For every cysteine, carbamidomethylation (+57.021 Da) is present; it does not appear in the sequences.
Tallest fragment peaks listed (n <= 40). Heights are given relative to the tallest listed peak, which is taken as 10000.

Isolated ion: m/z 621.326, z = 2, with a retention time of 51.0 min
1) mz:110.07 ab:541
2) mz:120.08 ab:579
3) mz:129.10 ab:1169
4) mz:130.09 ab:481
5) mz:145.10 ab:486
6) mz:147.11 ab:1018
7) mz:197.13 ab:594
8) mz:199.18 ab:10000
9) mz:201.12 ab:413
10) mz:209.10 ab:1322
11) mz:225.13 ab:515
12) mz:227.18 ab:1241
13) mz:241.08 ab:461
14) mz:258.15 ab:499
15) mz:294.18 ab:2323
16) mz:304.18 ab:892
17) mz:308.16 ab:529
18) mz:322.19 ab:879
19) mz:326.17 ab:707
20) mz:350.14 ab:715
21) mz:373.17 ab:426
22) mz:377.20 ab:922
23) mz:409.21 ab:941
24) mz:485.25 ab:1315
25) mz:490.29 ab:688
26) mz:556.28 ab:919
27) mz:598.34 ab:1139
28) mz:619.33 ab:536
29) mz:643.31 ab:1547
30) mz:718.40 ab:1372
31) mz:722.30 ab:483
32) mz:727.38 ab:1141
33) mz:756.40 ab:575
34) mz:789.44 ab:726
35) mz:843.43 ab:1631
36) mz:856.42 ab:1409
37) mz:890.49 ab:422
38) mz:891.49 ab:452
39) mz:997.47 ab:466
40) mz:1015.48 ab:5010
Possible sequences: {"LIGDSLSFDFK": 0.99}
Modifications: none; Bond coverage: 8 of 10; Protein match: Merlin (NF2, P35240); Protein positions: 500-510; Precursor neutral mass: 1240.637 Da; Residues the ladder does not order: G3-D4
Marked peaks:
- 120.08: immonium F
- 129.10: y1-H2O
- 130.09: y1-NH3
- 147.11: y1
- 199.18: a2
- 201.12: int SL
- 227.18: b2
- 294.18: y2
- 350.14: int SFD
- 373.17: int IGDS
- 409.21: y3
- 556.28: y4
- 643.31: y5
- 756.40: y6
- 843.43: y7
- 997.47: y9-H2O
- 1015.48: y9

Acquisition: Source organism: Homo sapiens. The spectra were recorded with HCD fragmentation.